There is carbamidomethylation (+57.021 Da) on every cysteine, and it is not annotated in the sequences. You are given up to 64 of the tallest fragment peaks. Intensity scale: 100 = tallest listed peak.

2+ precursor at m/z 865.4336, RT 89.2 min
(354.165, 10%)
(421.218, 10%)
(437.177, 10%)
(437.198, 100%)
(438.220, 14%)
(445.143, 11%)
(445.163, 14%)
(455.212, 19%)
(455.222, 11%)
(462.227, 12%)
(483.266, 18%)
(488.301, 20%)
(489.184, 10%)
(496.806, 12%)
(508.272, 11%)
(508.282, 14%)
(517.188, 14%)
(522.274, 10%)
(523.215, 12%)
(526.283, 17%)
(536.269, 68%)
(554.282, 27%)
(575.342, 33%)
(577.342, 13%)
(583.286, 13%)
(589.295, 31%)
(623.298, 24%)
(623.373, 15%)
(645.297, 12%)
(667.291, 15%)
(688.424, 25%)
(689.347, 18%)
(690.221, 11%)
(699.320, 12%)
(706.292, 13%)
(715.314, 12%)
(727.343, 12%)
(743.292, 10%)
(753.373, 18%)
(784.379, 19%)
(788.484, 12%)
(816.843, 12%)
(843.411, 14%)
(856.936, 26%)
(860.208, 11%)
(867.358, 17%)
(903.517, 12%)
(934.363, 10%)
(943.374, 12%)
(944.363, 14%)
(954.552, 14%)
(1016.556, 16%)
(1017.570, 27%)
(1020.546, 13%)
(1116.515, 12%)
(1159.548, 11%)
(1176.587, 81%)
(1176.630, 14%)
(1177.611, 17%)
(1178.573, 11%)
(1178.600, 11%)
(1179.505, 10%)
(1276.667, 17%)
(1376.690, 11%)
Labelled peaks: y4 at 488.301, y5 +S at 575.342, y6 +L at 688.424, y9 +NDV at 1016.556, y10 +C at 1176.587, y12 +TV at 1376.690, y13++ +E at 753.373, b3 +(pyro)-ELE at 354.165, b4 +T at 455.212, b5 +V at 554.282, b8 +CND at 943.374, y10-NH3 at 1159.548, b4-H2O at 437.198, b5-H2O at 536.269, a5 at 526.283, p-NH3++ at 856.936
Putative IDs:
1) (pyro)-ELETVCNDVLSLLDK - 0.75
Observed mass: 1728.853 Da

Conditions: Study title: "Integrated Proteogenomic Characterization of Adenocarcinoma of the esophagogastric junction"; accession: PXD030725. Sample origin: Homo sapiens. The digesting enzyme was trypsin. The spectra were recorded on autoflex.